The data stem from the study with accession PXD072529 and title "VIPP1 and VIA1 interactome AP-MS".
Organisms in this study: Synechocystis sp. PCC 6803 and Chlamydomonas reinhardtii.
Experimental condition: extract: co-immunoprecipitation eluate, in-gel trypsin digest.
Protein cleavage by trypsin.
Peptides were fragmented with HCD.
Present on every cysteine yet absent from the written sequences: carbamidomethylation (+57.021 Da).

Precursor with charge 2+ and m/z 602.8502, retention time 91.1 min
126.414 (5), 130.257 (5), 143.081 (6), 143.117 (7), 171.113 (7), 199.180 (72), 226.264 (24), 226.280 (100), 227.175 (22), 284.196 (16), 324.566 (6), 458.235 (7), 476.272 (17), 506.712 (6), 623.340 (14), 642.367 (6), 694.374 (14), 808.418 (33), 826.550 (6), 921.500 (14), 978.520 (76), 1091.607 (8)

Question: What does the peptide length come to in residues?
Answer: 11 amino acid residues.

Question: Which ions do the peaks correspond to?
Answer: 476.272 y4+; 623.340 y5+ +F; 694.374 y6+ +A; 808.418 y7+ +N; 921.500 y8+ +I; 978.520 y9+ +G; 1091.607 y10+ +L; 227.175 b2+ +LL; 284.196 b3+ +G; 199.180 a2+; 143.117 int LG-CO; 171.113 int LG

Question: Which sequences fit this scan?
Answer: LLGINAFSLEK (secure)

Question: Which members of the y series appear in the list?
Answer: y4, y5, y6, y7, y8, y9 and y10.

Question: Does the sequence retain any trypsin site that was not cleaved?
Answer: The peptide contains none.

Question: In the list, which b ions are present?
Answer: b2 and b3.

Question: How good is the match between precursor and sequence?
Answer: The calculated m/z is 602.8504, so the error is -0.4 ppm.